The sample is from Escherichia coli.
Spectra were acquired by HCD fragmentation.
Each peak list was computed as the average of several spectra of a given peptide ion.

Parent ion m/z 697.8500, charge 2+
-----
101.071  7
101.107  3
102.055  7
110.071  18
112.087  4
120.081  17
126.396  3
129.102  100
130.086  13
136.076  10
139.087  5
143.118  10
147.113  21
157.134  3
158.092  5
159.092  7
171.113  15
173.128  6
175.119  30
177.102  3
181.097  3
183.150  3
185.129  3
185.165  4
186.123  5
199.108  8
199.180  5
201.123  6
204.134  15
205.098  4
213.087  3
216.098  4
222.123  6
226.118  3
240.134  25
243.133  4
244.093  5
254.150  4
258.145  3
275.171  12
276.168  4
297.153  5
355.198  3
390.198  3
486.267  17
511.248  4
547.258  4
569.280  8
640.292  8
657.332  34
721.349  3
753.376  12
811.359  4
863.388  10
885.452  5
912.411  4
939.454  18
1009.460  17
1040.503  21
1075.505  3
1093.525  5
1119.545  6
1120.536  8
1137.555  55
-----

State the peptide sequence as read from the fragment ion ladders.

Charge 2+ and m/z 697.8500 put the neutral mass of the precursor at 1393.685 Da.

The y-ion series, read from the C-terminus, with a start of 19.018 (water plus a proton):
y1 147.113: +128.095 = K
y2 204.134: +57.021 = G
y3 275.171: +71.037 = A
y? 511.248: +236.077 = an unresolved gap
y? 640.292: +129.044 = E
y? 753.376: +113.084 = L/I
y? 939.454: +186.078 = W
y? 1040.503: +101.049 = T
y? 1137.555: +97.052 = P
MH+ - last y ion: 257.14 = a gap (could be E + K, or R + T, in either order)

Here is the b series, read from the N-terminus and starting from a proton (1.007):
b2 258.145: +257.138 = a gap (could be E + K, or R + T, in either order)
b3 355.198: +97.053 = P
b? 1120.536: +765.338 = an unresolved gap
Subtract the last b ion from the whole peptide (MH+, less water): 256.15 = a gap (could be K + Q, in either order)

These singly charged ions give only part of the sequence: {257.138}PTWLE{236.077}AGK. Any L could be I.

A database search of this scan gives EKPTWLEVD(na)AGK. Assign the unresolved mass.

EK weighs 257.138, for the gap of 257.138.
VD(na) weighs 236.077, for the gap of 236.077.
Its calculated mass is 1393.685 Da, and the precursor gives 1393.685.

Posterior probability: 0.99
Labelled peaks:
* 147.113 = y1
* 204.134 = y2
* 275.171 = y3
* 511.248 = y5
* 640.292 = y6
* 753.376 = y7
* 939.454 = y8
* 1040.503 = y9
* 1137.555 = y10
* 569.280 = y10 2+
* 258.145 = b2
* 355.198 = b3
* 1120.536 = b9
* 129.102 = y1-H2O
* 130.086 = y1-NH3
* 186.123 = y2-H2O
* 1119.545 = y10-H2O
* 240.134 = b2-H2O
* 102.055 = a1
* 101.107 = K immonium
* 159.092 = W immonium